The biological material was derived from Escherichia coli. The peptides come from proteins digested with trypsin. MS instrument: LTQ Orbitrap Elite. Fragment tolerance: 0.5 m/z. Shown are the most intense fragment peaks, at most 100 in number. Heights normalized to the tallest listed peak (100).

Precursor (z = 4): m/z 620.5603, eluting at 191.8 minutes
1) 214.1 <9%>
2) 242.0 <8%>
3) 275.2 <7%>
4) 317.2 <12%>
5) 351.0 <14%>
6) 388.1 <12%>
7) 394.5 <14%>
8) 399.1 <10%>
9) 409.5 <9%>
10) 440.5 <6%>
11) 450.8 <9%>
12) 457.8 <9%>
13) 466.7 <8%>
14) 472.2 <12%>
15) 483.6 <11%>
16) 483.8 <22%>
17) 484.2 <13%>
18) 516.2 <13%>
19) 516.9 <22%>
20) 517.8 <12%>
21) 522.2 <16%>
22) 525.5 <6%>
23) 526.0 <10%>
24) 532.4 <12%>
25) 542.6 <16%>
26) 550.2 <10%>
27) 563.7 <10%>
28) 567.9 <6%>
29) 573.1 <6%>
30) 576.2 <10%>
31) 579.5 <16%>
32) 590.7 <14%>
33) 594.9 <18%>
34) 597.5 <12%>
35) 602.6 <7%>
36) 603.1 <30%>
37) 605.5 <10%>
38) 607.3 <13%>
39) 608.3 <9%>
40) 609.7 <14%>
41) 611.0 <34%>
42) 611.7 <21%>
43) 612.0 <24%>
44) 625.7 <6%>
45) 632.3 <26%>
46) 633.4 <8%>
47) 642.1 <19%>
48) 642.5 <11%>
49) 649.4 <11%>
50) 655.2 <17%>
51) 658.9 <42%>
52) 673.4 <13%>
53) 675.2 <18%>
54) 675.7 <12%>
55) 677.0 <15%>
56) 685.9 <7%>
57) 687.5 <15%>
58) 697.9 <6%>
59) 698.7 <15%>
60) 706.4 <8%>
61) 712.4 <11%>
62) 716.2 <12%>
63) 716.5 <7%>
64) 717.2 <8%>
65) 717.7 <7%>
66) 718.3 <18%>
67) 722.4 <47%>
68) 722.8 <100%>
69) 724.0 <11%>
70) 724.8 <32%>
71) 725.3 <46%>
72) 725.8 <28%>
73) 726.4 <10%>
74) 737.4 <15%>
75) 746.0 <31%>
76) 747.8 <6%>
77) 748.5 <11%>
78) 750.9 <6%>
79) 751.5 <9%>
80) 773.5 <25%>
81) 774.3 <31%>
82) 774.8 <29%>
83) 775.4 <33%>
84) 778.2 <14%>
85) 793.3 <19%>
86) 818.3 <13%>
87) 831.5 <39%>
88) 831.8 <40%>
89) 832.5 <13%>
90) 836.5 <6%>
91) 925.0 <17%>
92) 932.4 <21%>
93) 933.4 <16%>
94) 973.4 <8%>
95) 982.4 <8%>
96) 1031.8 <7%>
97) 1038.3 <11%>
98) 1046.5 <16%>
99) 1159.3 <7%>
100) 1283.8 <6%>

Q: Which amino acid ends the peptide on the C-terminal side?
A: Arginine (R)

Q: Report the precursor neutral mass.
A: 2478.212 Da [(m/z − 1.00728) × 4].

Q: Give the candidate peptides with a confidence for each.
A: RPDYIKEFWNVVNWDEAAAR
How sure: secure, 99%
Close rivals: none

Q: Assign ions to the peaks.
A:
mz,ion
317.2,y3
388.1,y4
466.7,y8²⁺
525.5,b8²⁺
532.4,b4
632.3,y6
633.4,y6 M+1
675.7,b10²⁺
725.3,b11²⁺
773.5,b6
774.3,b12²⁺
775.4,y19³⁺
818.3,y7
831.8,b13²⁺
932.4,y8
933.4,y8 M+1
1046.5,b16²⁺

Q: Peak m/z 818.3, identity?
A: The ion observed at m/z 818.3 is y7. It represents the last 7 residues (WDEAAAR), charge 1+.

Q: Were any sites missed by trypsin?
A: The number of missed sites is 1: after K6.